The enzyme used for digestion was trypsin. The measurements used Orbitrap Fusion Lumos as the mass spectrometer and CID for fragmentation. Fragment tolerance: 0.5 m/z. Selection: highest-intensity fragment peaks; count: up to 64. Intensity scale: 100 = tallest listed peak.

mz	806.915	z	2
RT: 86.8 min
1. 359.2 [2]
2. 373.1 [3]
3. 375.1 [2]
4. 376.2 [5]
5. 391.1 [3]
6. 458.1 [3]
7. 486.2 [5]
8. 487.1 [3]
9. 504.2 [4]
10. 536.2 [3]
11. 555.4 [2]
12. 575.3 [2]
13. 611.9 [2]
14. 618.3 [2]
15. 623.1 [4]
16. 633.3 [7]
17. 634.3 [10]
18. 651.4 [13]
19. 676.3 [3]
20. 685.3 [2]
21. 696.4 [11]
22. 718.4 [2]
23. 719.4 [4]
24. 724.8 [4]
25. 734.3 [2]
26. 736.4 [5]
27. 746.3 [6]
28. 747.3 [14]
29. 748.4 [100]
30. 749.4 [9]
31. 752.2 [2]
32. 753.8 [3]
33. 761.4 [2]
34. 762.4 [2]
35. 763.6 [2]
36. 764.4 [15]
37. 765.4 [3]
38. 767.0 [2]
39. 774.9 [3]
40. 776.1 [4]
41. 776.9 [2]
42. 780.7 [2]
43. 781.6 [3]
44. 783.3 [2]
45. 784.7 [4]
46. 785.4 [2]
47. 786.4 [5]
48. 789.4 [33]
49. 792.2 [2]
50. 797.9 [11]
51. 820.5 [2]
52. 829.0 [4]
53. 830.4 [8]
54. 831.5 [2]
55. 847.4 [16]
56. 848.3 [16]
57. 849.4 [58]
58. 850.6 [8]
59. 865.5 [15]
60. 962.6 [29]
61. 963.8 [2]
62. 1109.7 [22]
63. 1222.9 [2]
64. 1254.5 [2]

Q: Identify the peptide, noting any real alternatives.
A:
1. ENFLFLTPDC(cam)K(tmt) (0.99)

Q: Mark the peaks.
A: 376.2 y1, 536.2 y2, 748.4 y4, 849.4 y5, 1109.7 y7, 391.1 b3, 504.2 b4, 764.4 b6, 865.5 b7, 373.1 b3-H2O, 486.2 b4-H2O, 634.3 b5-NH3, 747.3 b6-NH3, 847.4 b7-H2O, 848.3 b7-NH3, 736.4 a6, 651.4 y3 or b5, 962.6 y6 or b8, 797.9 p-H2O^2+, 749.4 y4 isotope, 765.4 b6 isotope, 850.6 y5 isotope

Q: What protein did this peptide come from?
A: Kininogen-1 (KNG1, P01042), residues 209 to 219.